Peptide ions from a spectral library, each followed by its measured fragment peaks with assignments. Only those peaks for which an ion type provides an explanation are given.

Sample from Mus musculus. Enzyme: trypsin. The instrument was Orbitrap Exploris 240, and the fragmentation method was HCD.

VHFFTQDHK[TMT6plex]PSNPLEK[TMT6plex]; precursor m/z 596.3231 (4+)
110.070 (100) [Imm-H] 120.079 (20) [Imm-F] 209.136 (14) [a2] 230.167 (76) [intact tag] 237.131 (48) [b2]
257.136 (7) [internal-HF-CO] 267.145 (9) [internal-FF-CO] 285.130 (12) [internal-HF] 295.139 (6) [internal-FF] 299.130 (8) [internal-PSN]
358.226 (5) [y4++] 376.270 (30) [y1] 384.198 (17) [b3] 487.298 (9) [y2-H2O] 495.316 (8) [internal-HK[TMT6plex]]
505.310 (58) [y2] 618.393 (21) [y3] 685.913 (8) [y8++] 715.443 (39) [y4] 829.486 (5) [y5]
875.389 (6) [b7] 1013.568 (15) [y7]
ID confidence: 99%

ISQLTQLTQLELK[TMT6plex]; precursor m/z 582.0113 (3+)
173.126 (21) [a2] 197.126 (22) [internal-LT-H2O] 201.120 (18) [b2] 215.136 (19) [internal-LT] 216.095 (17) [internal-SQ]
230.110 (24) [internal-TQ] 230.167 (42) [intact tag] 243.130 (10) [internal-LE] 311.167 (14) [b3-H2O] 325.182 (18) [internal-QLT-H2O]
329.177 (20) [b3] 343.192 (15) [internal-QLT] 376.270 (100) [y1] 489.352 (91) [y2] 525.295 (11) [b5-H2O]
600.383 (18) [y3-H2O] 618.393 (72) [y3] 653.350 (11) [b6-H2O] 671.361 (13) [b6] 731.474 (40) [y4]
842.505 (11) [y5-NH3]
ID confidence: 99%

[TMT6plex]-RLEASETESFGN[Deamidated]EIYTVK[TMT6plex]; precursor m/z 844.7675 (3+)
120.079 (45) [Imm-F] 136.074 (23) [Imm-Y] 230.166 (29) [intact tag] 245.073 (9) [internal-N[Deamidated]E] 376.270 (68) [y1]
458.251 (16) [b6++] 475.337 (49) [y2] 508.775 (16) [b7++] 573.295 (49) [b8++] 576.383 (89) [y3]
607.805 (31) [b9-H2O++] 616.810 (38) [b9++] 628.387 (11) [b3] 718.852 (17) [b11++] 739.443 (100) [y4]
767.359 (9) [b12-H2O++] 776.365 (50) [b12++] 840.885 (28) [b13++] 852.525 (31) [y5] 887.499 (8) [a6]
915.496 (17) [b6] 981.567 (20) [y6] 1096.589 (9) [y7] 1117.586 (18) [a8] 1145.581 (24) [b8]
1153.611 (17) [y8] 1204.615 (16) [a9] 1214.600 (13) [b9-H2O] 1232.612 (16) [b9] 1436.697 (10) [b11]
1551.723 (16) [b12] 1680.766 (12) [b13]
ID confidence: 99%

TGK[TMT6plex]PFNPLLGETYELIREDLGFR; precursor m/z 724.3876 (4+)
120.079 (33) [Imm-F] 136.074 (16) [Imm-Y] 175.116 (30) [y1] 183.146 (44) [internal-PL-CO] 211.141 (23) [internal-PL]
217.130 (52) [internal-PF-CO] 230.167 (86) [intact tag] 245.125 (28) [internal-PF] 359.166 (28) [internal-PFN] 415.280 (18) [internal-GK[TMT6plex]]
429.233 (16) [b6-NH3++] 437.746 (13) [b6++] 486.271 (12) [b7++] 488.332 (25) [a3] 492.285 (100) [y4]
516.326 (98) [b3] 607.310 (12) [y5] 613.377 (11) [b4] 736.350 (14) [y6] 756.382 (26) [y12++]
760.445 (12) [b5] 849.413 (78) [y14++] 874.485 (33) [b6] 875.421 (17) [y7-NH3] 905.955 (88) [y15++]
962.495 (26) [y16++] 988.504 (14) [y8-NH3] 1011.021 (56) [y17++] 1101.589 (15) [y9-NH3] 1230.631 (11) [y10-NH3]
ID confidence: 99%

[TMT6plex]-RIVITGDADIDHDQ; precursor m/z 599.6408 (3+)
110.070 (94) [Imm-H] 147.074 (3) [y1] 193.636 (6) [b1++] 230.166 (7) [intact tag] 244.089 (3) [y2-H2O]
253.089 (14) [internal-DH] 262.100 (3) [y2] 368.114 (4) [internal-DHD] 399.156 (7) [y3] 406.775 (4) [b5++]
482.321 (8) [b2-NH3] 492.798 (42) [b7++] 514.179 (6) [y4] 528.318 (8) [b8++] 581.389 (15) [b3-NH3]
585.828 (100) [b9++] 642.369 (5) [b10++] 683.505 (3) [a4] 694.470 (7) [b4-NH3] 699.880 (40) [b11++]
711.495 (3) [b4] 742.288 (3) [y6] 984.589 (10) [b7] 1170.649 (22) [b9]
ID confidence: 99%